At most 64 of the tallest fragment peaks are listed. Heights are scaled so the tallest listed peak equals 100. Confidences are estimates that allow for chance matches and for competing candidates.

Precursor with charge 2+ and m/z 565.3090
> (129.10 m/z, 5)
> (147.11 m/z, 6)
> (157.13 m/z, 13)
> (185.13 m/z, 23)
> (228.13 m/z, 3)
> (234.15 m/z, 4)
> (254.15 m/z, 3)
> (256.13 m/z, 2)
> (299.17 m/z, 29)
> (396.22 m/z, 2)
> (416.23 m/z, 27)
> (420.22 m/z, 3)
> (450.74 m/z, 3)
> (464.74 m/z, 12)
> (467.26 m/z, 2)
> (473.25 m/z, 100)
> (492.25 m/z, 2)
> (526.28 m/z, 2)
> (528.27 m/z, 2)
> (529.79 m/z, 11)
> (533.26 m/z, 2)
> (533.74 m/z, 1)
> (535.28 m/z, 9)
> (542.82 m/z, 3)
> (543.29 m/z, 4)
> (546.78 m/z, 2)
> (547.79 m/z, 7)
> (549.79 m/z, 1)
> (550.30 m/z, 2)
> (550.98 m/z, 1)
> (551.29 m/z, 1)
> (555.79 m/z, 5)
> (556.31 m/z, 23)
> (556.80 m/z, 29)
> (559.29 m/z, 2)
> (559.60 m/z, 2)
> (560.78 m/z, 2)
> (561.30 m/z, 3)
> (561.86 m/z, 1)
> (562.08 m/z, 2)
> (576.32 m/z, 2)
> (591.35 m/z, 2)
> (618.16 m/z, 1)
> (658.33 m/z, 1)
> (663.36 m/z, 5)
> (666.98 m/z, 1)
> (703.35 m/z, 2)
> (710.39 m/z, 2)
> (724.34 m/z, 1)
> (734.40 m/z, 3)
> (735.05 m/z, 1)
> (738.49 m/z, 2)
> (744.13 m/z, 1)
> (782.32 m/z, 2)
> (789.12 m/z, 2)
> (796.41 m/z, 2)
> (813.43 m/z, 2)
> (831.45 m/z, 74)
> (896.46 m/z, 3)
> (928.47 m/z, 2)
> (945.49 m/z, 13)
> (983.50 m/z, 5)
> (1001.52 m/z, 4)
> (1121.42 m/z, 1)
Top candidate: ALNPASRWSK
ID confidence: 99%
Modified residues: none
Chemical formula: C50H80N16O14
Mass error: -0.5 ppm
Bond coverage: 9 of 9
Stretches of unproven order: none
Fragment assignments: 473.25 = y8^2 | 831.45 = y7 | 556.80 = parent-NH3^2 | 299.17 = b3 | 416.23 = y7^2 | 185.13 = b2 | 556.31 = parent-H2O^2 | 945.49 = y8 | 157.13 = a2 | 464.74 = y8-NH3^2 | 529.79 = y9^2 | 147.11 = y1 | 129.10 = y1-H2O | 983.50 = b9 | 663.36 = y5 | 234.15 = y2 | 228.13 = int. LN | 734.40 = y6 | 896.46 = b8 | 420.22 = y3 | 576.32 = y4 | 928.47 = y8-NH3 | 492.25 = b9^2 | 813.43 = y7-H2O | 467.26 = b5 | 256.13 = int. PAS | 710.39 = b7 | 396.22 = b4

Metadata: Conditions of this sample: run type: standard. Fragmentation | HCD. Source: synthetic peptides.